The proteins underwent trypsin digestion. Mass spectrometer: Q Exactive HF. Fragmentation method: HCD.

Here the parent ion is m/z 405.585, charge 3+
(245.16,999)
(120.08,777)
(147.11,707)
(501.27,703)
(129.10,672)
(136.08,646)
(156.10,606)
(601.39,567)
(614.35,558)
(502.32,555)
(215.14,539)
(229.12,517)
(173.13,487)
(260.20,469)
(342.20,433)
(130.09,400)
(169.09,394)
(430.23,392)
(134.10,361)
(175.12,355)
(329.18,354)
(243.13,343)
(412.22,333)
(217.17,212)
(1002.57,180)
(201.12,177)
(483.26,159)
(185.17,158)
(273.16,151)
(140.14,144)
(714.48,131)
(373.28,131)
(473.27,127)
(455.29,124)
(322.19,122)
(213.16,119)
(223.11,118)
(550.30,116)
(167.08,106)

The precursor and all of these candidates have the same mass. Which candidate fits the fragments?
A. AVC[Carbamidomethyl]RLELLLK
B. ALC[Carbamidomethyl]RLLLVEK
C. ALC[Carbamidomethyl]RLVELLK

Option C: ALC[Carbamidomethyl]RLVELLK.

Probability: 0.90
Fragment assignments: 129.10 [y1-H2O]; 130.09 [y1-NH3]; 147.11 [y1]; 260.20 [y2]; 342.20 [internal-LVE]; 373.28 [y3]; 455.29 [internal-LVEL]; 502.32 [y4]; 601.39 [y5]; 614.35 [b5]; 714.48 [y6]